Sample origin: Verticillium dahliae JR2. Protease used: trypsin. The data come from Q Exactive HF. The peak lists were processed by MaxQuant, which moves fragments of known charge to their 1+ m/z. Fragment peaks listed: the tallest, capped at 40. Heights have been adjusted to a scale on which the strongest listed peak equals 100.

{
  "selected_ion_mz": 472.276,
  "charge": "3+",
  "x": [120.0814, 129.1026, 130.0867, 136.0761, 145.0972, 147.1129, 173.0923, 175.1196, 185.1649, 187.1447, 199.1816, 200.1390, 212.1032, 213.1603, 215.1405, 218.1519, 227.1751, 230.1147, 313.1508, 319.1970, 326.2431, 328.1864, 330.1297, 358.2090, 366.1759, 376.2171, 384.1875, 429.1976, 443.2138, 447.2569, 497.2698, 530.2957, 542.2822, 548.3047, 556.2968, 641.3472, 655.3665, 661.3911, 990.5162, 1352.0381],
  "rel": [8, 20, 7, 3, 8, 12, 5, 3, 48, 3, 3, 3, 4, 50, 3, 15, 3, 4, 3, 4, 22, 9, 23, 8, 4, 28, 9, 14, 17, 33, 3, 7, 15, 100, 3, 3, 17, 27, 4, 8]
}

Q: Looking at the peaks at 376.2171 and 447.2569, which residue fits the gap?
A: With a residue mass of 71.0371, alanine (A) matches the gap of 71.0398.

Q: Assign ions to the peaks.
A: 147.1129 = y1 | 218.1519 = y2 | 319.1970 = y3 | 376.2171 = y4 | 447.2569 = y5 | 548.3047 = y6 | 661.3911 = y7 | 990.5162 = y10 | 213.1603 = b2 | 326.2431 = b3 | 655.3665 = b6 | 129.1026 = y1-H2O | 130.0867 = y1-NH3 | 200.1390 = y2-H2O | 358.2090 = y4-H2O | 530.2957 = y6-H2O | 185.1649 = a2 | 145.0972 = int(TA-CO) | 173.0923 = int(TA) | 187.1447 = int(IT-CO) | 199.1816 = int(LI-CO) | 212.1032 = int(TAG-H2O) | 215.1405 = int(IT) | 227.1751 = int(LI) | 230.1147 = int(TAG) | 328.1864 = int(IVD) | 330.1297 = int(VDD) | 429.1976 = int(VDDV) | 443.2138 = int(IVDD)

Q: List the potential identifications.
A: VLIVDDVITAGTAK
Match probability: 99%

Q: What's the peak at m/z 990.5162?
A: At m/z 990.5162 the ion is y10, which denotes the last 10 residues (DDVITAGTAK), charge 1+.

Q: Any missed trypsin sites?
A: Missed sites: 0.

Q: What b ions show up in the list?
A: b2, b3 and b6.

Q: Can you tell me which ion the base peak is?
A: The identity of the m/z 548.3047 peak is y6: the last 6 residues (TAGTAK), charge 1+.